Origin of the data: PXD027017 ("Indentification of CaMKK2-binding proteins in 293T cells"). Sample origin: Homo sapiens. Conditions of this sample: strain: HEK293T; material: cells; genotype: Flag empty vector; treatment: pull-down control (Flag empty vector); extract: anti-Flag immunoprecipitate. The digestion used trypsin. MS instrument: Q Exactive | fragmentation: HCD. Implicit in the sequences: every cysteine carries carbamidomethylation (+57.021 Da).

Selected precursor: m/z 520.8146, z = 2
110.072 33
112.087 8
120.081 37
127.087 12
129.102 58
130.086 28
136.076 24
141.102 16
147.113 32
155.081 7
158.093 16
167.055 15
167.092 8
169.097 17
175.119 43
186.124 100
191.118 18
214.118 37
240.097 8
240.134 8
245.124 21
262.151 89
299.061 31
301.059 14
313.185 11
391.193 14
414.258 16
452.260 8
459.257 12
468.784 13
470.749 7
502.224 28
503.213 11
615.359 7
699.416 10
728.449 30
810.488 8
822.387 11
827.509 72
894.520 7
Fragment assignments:
mz,ion
147.11,y1
459.26,y5
615.36,y6
827.51,y8
414.26,y8++
214.12,b2
313.19,b3
894.52,b9
129.10,y1-H2O
130.09,y1-NH3
810.49,y8-NH3
186.12,a2
112.09,R-NH3 immonium
ID: NVVLRPSGAK [confident, 99%]
Modifications: none
Chemical formula: C45H81N15O13
Calculated mass: 1039.6138 Da
Precursor error: +0.8 ppm
Cleavages seen: 5 of 9
Order taken from the database: N1-V2, P6-A9